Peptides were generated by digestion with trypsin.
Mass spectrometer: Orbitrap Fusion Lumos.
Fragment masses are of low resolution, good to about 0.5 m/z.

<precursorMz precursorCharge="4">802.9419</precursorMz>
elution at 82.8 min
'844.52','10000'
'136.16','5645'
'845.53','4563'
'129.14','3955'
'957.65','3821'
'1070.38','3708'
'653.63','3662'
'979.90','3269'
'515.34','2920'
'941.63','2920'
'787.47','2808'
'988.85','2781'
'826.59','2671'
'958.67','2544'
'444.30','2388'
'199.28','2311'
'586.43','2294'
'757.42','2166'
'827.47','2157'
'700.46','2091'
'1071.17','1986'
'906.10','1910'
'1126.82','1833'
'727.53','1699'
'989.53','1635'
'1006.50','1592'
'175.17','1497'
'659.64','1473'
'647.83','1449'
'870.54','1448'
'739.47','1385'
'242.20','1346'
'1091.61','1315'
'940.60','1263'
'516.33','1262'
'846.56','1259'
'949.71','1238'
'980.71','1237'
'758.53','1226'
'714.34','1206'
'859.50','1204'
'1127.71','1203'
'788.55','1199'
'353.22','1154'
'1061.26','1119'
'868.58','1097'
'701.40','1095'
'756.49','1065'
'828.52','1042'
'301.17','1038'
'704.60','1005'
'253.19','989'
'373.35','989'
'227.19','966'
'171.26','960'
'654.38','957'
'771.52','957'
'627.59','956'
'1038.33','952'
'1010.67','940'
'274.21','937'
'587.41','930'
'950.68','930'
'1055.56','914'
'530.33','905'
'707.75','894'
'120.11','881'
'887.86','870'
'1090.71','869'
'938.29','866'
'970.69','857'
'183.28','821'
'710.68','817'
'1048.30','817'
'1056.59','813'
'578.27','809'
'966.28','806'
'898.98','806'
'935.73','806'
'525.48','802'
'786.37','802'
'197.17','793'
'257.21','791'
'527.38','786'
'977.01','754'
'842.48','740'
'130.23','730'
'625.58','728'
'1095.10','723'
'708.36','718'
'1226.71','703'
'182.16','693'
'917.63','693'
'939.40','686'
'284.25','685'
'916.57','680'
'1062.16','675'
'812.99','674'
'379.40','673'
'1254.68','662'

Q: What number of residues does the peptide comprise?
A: 30 residues in total.

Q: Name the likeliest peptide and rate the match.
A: KLPADM(+15.99)VIIASHRPDITTYLLGSNAAAVVR (firm, 99%)

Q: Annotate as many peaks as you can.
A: imm. Y 136.16, y1 175.17, b2 242.20, y2-NH3 257.21, y2 274.21, y3 373.35, y4 444.30, y5 515.34, y5 13C 516.33, y6 586.43, y6 13C 587.41, b6-H2O 654.38, y7 700.46, y7 13C 701.40, b7 771.52, y8 787.47, y8 13C 788.55, y9 844.52, y9 13C 845.53, b16²⁺ 887.86, b17²⁺ 938.29, y10-NH3 940.60, y10 957.65, y10 13C 958.67, b18²⁺ 988.85, b19-H2O²⁺ 1061.26, b19²⁺ 1070.38, b20²⁺ 1126.82

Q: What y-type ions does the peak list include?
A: y1, y2, y3, y4, y5, y6, y7, y8, y9 and y10.

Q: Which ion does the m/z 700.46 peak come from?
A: Peak at m/z 700.46, assigned y7: the last 7 residues (NAAAVVR), charge 1+.